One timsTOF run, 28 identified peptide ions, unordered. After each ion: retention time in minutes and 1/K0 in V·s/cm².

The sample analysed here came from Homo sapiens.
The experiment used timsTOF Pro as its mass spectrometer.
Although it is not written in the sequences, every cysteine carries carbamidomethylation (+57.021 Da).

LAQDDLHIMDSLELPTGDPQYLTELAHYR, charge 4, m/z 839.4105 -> 1/K0 1.005, RT 94.3 min
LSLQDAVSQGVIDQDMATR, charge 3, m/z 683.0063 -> 1/K0 0.935, RT 73.1 min
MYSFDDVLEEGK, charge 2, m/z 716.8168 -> 1/K0 0.992, RT 68.4 min
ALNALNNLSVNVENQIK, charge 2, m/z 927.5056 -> 1/K0 1.146, RT 71.1 min
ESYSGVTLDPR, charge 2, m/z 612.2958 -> 1/K0 0.944, RT 42.0 min
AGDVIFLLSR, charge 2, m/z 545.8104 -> 1/K0 0.856, RT 73.0 min
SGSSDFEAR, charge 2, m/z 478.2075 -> 1/K0 0.829, RT 16.1 min
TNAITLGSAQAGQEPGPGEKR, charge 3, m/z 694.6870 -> 1/K0 0.952, RT 35.8 min
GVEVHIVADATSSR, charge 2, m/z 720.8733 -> 1/K0 1.015, RT 38.7 min
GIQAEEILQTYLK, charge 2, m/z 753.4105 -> 1/K0 1.047, RT 82.6 min
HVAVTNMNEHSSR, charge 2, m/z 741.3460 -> 1/K0 1.048, RT 13.0 min
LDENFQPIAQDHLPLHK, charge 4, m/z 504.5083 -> 1/K0 0.785, RT 54.7 min
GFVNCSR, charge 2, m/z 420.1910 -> 1/K0 0.773, RT 18.4 min
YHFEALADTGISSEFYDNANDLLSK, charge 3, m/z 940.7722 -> 1/K0 1.019, RT 87.1 min
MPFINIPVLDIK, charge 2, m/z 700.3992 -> 1/K0 0.999, RT 100.8 min
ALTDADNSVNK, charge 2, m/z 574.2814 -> 1/K0 0.900, RT 23.0 min
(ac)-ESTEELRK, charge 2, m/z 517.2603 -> 1/K0 0.834, RT 10.1 min
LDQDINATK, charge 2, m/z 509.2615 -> 1/K0 0.830, RT 22.6 min
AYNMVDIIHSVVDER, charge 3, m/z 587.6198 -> 1/K0 0.857, RT 83.0 min
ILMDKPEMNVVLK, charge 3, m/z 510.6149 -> 1/K0 0.847, RT 56.9 min
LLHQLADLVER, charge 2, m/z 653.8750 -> 1/K0 0.972, RT 57.6 min
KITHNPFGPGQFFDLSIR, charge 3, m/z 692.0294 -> 1/K0 0.893, RT 71.7 min
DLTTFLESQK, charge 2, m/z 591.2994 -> 1/K0 0.910, RT 66.9 min
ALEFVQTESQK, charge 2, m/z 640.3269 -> 1/K0 0.930, RT 41.2 min
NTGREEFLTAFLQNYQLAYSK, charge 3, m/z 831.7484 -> 1/K0 0.947, RT 87.7 min
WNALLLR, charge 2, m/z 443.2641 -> 1/K0 0.813, RT 59.8 min
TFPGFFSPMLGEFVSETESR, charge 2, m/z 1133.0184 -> 1/K0 1.217, RT 104.8 min
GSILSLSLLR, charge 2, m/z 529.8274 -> 1/K0 0.896, RT 78.7 min